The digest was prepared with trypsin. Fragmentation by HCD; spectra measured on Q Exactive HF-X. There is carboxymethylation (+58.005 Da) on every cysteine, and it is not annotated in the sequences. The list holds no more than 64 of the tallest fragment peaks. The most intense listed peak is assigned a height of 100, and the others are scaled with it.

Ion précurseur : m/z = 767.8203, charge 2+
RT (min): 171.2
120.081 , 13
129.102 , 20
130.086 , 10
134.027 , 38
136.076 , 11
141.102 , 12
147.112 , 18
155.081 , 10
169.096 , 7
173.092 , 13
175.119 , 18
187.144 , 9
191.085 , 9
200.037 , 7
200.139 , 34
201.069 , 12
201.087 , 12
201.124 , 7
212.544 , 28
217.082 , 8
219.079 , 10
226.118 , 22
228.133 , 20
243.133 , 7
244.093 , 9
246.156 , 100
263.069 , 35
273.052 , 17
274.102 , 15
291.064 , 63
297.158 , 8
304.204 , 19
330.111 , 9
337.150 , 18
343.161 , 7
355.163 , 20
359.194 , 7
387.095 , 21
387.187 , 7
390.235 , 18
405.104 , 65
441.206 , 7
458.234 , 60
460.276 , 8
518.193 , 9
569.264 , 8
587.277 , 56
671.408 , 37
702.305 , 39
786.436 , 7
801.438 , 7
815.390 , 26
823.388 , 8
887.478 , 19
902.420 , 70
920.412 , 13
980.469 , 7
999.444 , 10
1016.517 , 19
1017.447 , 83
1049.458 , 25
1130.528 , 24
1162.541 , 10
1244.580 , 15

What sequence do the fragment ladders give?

The 2+ precursor ion, m/z 767.8203, has neutral mass 1533.626 Da.

y series, reading in from the C-terminus, initial value water plus a proton (19.018):
y1 175.119: +156.101 = R
y2 246.156: +71.037 = A
y4 458.234: +212.078 = a gap that could be D + P
y5 587.277: +129.043 = E
y6 702.305: +115.028 = D
y7 815.390: +113.085 = L/I
y8 902.420: +87.030 = S
y9 1017.447: +115.027 = D
y10 1130.528: +113.081 = L/I
y11 1244.580: +114.052 = N
Step from the final y ion to the whole peptide (MH+): 290.05 = a gap that could be C(+58.01) + E

b series read N-terminus first; origin at a proton (1.007):
b2 291.064: +290.057 = a gap that could be C(+58.01) + E
b3 405.104: +114.040 = N
b4 518.193: +113.089 = L/I

These steps get as far as [290.057]NLDSLDE[212.078]AR, leaving the gaps open. L = Leu or Ile.

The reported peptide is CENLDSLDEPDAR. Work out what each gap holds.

- C[Carboxymethyl]E: calculated 290.057, observed 290.057
- PD: calculated 212.080, observed 212.078
Whole peptide: calculated 1533.625 Da, measured 1533.626.

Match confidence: 99%
Annotated peaks: 134.027 (a1); 175.119 (y1); 200.139 (int NL-CO); 201.124 (int SL); 228.133 (int NL); 244.093 (int EN); 246.156 (y2); 263.069 (a2); 273.052 (b2-H2O); 291.064 (b2); 343.161 (int NLD); 387.095 (b3-H2O); 405.104 (b3); 441.206 (y4-NH3); 458.234 (y4); 518.193 (b4); 569.264 (y5-H2O); 587.277 (y5); 702.305 (y6); 815.390 (y7); 902.420 (y8); 999.444 (y9-H2O); 1017.447 (y9); 1130.528 (y10); 1244.580 (y11)